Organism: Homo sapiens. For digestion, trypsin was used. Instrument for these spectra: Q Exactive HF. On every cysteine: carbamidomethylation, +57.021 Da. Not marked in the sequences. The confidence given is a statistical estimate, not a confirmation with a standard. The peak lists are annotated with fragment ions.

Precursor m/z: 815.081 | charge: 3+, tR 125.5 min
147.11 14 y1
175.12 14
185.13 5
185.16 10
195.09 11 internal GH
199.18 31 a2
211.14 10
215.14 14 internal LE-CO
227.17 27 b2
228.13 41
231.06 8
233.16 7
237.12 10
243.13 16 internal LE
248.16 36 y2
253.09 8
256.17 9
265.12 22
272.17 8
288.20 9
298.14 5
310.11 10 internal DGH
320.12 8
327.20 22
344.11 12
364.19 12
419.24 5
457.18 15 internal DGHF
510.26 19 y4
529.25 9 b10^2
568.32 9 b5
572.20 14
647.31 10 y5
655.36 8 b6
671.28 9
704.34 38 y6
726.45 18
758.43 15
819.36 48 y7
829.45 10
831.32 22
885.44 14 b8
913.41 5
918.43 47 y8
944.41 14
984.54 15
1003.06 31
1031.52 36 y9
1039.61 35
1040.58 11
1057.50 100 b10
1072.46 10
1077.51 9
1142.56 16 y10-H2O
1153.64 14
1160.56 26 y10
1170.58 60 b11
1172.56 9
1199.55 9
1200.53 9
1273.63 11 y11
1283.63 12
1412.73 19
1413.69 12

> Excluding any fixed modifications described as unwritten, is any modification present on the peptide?
No reportable modification.

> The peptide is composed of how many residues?
22 amino acid residues.

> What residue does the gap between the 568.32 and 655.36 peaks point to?
The gap amounts to 87.04; the matching residue is serine (S) at residue mass 87.03.

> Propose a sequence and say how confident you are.
- LLFGHSTEGDILELVDGHFDTK (prob. 99%)

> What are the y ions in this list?
y1, y2, y4, y5, y6, y7, y8, y9, y10 and y11.

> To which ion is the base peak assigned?
m/z 1057.50 represents b10, namely the first 10 residues (LLFGHSTEGD), charge 1+.

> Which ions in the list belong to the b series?
b2, b5, b6, b8, b10 and b11.